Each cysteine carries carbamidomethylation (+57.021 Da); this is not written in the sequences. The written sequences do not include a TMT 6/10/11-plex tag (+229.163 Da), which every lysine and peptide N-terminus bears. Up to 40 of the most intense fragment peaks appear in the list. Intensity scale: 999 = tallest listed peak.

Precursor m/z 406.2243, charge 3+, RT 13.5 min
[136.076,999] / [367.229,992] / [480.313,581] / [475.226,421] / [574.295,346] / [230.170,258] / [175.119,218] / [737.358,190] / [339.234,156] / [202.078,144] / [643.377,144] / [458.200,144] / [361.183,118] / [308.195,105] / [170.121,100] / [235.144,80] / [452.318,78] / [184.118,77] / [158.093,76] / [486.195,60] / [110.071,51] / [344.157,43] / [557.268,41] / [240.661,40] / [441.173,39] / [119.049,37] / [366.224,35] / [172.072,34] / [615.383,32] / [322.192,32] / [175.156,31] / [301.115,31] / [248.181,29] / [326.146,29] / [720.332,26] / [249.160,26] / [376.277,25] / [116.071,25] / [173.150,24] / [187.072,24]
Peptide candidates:
#1 HIYVNGER (toss-up)
#2 HLYVNGER (long shot)
Observed mass: 1215.651 Da
What each peak is (first sequence): Imm-H at 110.071 | Imm-Y at 136.076 | y1-NH3 at 158.093 | internal NG at 172.072 | y1 at 175.119 | b1++ at 184.118 | internal GE at 187.072 | cleaved tag at 230.170 | b2++ at 240.661 | internal NGE at 301.115 | b3++ at 322.192 | a1 at 339.234 | y3-NH3 at 344.157 | y3 at 361.183 | b1 at 367.229 | a2 at 452.318 | y4-NH3 at 458.200 | y4 at 475.226 | b2 at 480.313 | y5-NH3 at 557.268 | y5 at 574.295 | a3 at 615.383 | b3 at 643.377 | y6-NH3 at 720.332 | y6 at 737.358

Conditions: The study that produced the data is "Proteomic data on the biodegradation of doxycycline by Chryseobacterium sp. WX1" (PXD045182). Material from Chryseobacterium sp. P567 was analysed. The sample: strain: WX1; material: cells; time: 24 h; medium: doxycycline degradation medium. Protein digestion was performed with trypsin. Spectra from Orbitrap Exploris 480, fragmentation method HCD.